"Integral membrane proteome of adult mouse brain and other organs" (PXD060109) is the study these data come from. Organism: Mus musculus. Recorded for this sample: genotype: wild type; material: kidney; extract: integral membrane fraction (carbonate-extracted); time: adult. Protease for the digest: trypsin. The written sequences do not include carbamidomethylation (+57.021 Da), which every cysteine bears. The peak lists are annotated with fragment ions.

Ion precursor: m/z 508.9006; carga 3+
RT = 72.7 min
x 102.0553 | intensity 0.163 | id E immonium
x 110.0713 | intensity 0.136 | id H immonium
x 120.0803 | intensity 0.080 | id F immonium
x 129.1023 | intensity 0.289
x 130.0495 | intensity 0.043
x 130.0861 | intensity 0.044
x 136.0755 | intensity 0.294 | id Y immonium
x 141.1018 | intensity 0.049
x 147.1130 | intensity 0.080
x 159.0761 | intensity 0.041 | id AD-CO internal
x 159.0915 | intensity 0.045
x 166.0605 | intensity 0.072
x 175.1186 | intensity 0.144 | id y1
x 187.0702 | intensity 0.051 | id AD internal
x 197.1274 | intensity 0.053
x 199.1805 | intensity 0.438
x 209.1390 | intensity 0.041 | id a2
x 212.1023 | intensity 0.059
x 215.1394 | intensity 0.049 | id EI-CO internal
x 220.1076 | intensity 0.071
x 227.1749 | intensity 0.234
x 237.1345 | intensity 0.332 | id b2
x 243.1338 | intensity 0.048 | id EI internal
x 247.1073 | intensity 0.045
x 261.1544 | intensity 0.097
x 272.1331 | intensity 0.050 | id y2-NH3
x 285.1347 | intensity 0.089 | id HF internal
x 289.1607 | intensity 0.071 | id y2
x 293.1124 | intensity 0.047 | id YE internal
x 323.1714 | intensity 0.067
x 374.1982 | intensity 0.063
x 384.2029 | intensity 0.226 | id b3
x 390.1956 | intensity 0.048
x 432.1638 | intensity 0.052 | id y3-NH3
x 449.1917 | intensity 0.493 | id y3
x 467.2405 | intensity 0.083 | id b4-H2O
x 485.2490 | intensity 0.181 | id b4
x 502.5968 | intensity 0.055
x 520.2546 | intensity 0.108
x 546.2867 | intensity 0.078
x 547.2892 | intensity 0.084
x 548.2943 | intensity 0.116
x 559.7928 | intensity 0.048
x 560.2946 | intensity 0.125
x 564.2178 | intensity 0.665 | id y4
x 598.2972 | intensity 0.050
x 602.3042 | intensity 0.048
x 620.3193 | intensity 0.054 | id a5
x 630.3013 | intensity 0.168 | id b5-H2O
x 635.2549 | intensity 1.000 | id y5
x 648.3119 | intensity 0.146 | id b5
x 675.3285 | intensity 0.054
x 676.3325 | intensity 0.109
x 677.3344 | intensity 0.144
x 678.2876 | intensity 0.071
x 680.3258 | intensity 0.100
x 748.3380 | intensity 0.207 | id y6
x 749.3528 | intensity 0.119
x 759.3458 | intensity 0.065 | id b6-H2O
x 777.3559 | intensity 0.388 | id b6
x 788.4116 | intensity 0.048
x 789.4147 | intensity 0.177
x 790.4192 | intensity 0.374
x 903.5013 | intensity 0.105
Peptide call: VHFTYEIADCNR - 0.99
Modifications: only the fixed ones | Precursor mass error: -1.8 ppm | Share of listed intensity explained: 58% | Bond coverage: 10 of 11 | Source protein: Cubilin (Cubn, Q9JLB4) | Position in protein: 3386-3397 | Measured neutral mass: 1523.680 Da | Stretches of unproven order: V1-H2
Probably co-isolated: LLLEGVENK (2+), giving y1 = 147.1130 | b2 = 227.1749 | y2 = 261.1544 | y3 = 390.1956 | y5 = 546.2867 | y6 = 675.3285 | y7 = 788.4116